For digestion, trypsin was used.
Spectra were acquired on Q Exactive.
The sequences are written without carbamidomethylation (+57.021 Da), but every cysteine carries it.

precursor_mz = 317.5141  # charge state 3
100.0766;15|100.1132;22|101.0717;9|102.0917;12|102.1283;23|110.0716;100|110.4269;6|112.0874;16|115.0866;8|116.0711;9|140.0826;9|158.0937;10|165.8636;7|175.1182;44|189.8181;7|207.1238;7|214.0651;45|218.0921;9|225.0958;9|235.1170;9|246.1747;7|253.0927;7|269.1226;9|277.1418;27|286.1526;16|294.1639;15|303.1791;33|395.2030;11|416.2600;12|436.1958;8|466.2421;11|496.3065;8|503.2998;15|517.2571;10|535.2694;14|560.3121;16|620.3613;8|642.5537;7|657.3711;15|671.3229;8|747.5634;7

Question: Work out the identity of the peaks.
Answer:
175.1182,y1 +R
303.1791,y2 +Q
416.2600,y3 +L
503.2998,y4 +S
560.3121,y5 +G
657.3711,y6 +P
294.1639,b2 +HR
535.2694,b5 +PGS
158.0937,y1-NH3
286.1526,y2-NH3
277.1418,b2-NH3
517.2571,b5-H2O
101.0717,Imm-Q
110.0716,Imm-H
112.0874,Imm-R-NH3

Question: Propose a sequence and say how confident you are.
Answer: {"HRPGSLQR": "99%"}

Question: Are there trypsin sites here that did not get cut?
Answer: It has none.